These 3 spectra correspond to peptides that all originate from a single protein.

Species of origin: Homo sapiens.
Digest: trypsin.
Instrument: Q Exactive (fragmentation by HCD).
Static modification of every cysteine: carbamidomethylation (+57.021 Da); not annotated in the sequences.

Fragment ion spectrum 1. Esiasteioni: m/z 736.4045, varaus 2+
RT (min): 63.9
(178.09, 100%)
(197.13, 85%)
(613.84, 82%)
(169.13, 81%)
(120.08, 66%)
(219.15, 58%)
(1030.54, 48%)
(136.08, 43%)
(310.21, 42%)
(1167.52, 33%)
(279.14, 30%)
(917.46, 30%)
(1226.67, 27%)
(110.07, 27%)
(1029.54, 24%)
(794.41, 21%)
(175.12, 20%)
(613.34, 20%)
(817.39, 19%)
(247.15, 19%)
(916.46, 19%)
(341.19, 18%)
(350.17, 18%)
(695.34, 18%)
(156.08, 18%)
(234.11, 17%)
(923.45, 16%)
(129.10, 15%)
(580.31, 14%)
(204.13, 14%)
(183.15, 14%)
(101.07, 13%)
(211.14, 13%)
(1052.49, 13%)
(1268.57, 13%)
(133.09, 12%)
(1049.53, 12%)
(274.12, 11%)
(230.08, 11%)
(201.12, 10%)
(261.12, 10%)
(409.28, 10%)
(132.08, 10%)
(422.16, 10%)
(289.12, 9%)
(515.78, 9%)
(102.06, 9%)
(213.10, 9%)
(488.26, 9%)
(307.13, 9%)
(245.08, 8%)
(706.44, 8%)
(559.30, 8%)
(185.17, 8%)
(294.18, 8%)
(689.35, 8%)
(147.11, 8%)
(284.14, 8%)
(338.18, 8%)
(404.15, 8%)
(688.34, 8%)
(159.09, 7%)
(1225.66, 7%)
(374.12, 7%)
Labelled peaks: 102.06 -> imm E, 110.07 -> imm H, 120.08 -> imm F, 129.10 -> y1-H2O, 147.11 -> y1, 204.13 -> y2, 219.15 -> a2, 247.15 -> b2, 310.21 -> int. PVL, 341.19 -> y3, 409.28 -> int. VPVL, 488.26 -> y4, 559.30 -> y5, 613.34 -> y11^2, 688.34 -> y6, 817.39 -> y7, 916.46 -> y8, 1029.54 -> y9, 1225.66 -> y11
Candidate sequences:
- FVPVLVEEAFHGK (99%)

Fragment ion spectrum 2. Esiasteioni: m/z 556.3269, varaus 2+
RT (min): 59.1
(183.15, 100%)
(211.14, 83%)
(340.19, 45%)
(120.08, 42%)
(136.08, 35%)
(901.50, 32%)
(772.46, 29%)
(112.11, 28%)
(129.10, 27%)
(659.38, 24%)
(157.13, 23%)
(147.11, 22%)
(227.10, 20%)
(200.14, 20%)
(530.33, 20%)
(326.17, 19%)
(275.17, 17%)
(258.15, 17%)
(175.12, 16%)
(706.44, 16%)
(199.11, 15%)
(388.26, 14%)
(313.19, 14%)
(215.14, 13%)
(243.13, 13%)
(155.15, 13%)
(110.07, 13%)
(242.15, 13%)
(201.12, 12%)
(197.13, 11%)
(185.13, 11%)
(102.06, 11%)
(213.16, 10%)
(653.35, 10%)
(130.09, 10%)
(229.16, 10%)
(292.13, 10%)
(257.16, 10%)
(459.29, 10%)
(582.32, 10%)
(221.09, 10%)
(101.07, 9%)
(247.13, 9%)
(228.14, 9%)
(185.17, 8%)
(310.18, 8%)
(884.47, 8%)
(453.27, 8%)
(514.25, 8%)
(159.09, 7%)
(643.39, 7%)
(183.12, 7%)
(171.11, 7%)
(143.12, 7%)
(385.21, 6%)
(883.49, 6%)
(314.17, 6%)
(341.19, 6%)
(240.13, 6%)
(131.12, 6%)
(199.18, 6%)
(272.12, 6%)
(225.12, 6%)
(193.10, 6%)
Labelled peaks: 101.07 -> imm Q, 102.06 -> imm E, 129.10 -> y1-H2O, 130.09 -> y1-NH3, 147.11 -> y1, 157.13 -> int. LA-CO, 183.15 -> a2, 185.13 -> int. LA, 199.11 -> int. PE-CO, 211.14 -> b2, 215.14 -> int. EL-CO, 225.12 -> int. EL-H2O, 227.10 -> int. PE, 242.15 -> int. LQ, 243.13 -> int. EL, 257.16 -> y2-H2O, 258.15 -> y2-NH3, 275.17 -> y2, 313.19 -> int. ALQ, 314.17 -> int. ELA, 340.19 -> b3, 385.21 -> int. ELAA, 388.26 -> y3, 459.29 -> y4, 530.33 -> y5, 582.32 -> b5, 653.35 -> b6, 772.46 -> y7, 883.49 -> y8-H2O, 901.50 -> y8
Candidate sequences:
- LPEELAALQK (85%)
- LPELEAALQK (10%)

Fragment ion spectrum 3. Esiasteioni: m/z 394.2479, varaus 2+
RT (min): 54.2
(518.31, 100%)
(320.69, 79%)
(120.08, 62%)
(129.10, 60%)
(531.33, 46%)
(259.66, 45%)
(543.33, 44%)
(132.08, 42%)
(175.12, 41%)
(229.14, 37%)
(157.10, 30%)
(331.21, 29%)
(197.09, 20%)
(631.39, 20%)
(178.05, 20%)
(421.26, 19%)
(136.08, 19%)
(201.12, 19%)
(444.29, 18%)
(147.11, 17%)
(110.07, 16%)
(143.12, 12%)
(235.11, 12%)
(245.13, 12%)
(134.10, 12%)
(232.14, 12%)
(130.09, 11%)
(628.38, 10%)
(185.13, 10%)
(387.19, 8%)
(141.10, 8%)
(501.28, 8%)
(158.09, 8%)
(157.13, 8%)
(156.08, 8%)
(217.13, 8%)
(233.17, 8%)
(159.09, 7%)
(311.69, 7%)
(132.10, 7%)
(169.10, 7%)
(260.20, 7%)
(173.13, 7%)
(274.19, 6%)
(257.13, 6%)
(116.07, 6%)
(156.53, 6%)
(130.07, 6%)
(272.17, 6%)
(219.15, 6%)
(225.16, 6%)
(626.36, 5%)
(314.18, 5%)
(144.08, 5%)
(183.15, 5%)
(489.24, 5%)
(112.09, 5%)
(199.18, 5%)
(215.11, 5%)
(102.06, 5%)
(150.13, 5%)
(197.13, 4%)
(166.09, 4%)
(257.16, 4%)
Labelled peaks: 112.09 -> imm R-NH3, 120.08 -> imm F, 129.10 -> a2, 157.10 -> b2, 158.09 -> y1-NH3, 175.12 -> y1, 257.16 -> y2-NH3, 259.66 -> y4^2, 274.19 -> y2, 421.26 -> y3, 501.28 -> y4-NH3, 518.31 -> y4, 631.39 -> y5
Candidate sequences:
- GVLPFVR (99%)

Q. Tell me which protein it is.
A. Protein flightless-1 homolog (FLII, Q13045).

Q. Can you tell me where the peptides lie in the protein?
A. GVLPFVR (5-11), LPEELAALQK (48-57), FVPVLVEEAFHGK (509-521).

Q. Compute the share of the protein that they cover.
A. Of 1269 residues, they cover 30 (2%).